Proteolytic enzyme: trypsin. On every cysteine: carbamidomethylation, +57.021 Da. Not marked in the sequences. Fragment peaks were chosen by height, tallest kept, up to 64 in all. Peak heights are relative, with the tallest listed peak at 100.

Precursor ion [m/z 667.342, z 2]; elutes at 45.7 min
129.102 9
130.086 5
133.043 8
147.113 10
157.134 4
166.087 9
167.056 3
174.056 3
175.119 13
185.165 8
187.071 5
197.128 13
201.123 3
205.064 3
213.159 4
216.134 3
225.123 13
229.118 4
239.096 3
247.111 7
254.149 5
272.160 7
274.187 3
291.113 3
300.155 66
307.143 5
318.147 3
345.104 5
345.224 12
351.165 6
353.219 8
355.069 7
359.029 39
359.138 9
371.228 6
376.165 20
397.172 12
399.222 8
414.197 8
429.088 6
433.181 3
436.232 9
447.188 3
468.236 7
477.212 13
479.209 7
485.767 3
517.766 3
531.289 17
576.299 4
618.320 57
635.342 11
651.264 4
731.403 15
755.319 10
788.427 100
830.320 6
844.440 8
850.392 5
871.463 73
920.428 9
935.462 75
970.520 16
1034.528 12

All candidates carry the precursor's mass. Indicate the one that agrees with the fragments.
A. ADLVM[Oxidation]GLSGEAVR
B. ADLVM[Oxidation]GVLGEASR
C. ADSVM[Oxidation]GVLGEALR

A

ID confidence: secure, 99%
What each peak is: [(788.43, "y8"), (935.46, "y9"), (871.46, "y9-CH4SO"), (300.16, "b3"), (618.32, "y6"), (531.29, "y5"), (731.40, "y7"), (175.12, "y1"), (1034.53, "y10"), (345.22, "y3"), (635.34, "p-CH4SO^2"), (436.23, "y9-CH4SO^2"), (399.22, "b4"), (185.17, "int(LV-CO)"), (272.16, "a3"), (468.24, "y9^2"), (247.11, "int(VM[Oxidation])"), (371.23, "a4"), (187.07, "b2"), (213.16, "int(LV)"), (229.12, "int(DL)"), (274.19, "y2"), (485.77, "y10-CH4SO^2"), (201.12, "int(LS)"), (517.77, "y10^2"), (318.15, "int(M[Oxidation]GL)"), (205.06, "int(M[Oxidation]G)")]